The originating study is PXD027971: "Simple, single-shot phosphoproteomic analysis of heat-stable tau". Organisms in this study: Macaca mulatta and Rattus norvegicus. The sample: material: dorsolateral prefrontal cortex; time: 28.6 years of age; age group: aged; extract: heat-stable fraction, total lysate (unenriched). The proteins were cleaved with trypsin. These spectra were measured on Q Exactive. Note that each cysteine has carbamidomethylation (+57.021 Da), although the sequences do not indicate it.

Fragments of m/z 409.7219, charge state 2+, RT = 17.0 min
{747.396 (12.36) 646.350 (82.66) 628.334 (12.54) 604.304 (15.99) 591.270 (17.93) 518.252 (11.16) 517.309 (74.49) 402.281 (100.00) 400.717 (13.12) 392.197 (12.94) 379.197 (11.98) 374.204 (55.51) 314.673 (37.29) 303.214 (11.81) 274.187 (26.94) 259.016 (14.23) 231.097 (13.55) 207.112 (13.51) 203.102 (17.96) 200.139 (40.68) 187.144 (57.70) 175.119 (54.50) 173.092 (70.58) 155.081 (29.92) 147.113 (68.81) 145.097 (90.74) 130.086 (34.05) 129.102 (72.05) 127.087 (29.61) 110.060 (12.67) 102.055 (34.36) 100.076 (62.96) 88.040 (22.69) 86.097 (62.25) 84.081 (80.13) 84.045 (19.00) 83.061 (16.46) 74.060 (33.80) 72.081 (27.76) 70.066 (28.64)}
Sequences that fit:
1) ATEDVRK	almost certain
PTMs: none
Calculated mass: 817.4294 Da
Error: -0.2 ppm
Explained intensity: 67%
Bonds covered: 6 of 6
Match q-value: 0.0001
Precursor neutral mass: 817.429 Da
Order not fixed by the main ion series: none
Fragment annotation:
- Imm-V, 72.081
- Imm-T, 74.060
- Imm-E-H2O, 84.045
- Imm-K-NH3, 84.081
- Imm-D, 88.040
- Imm-E, 102.055
- y1-H2O, 129.102
- y1-NH3, 130.086
- a2, 145.097
- y1, 147.113
- b2-H2O, 155.081
- b2, 173.092
- TE-CO internal, 203.102
- TE internal, 231.097
- y2, 303.214
- y5-H2O++, 314.673
- y6++, 374.204
- precursor-H2O++, 400.717
- y3, 402.281
- y4, 517.309
- y5-H2O, 628.334
- y5, 646.350
- y6, 747.396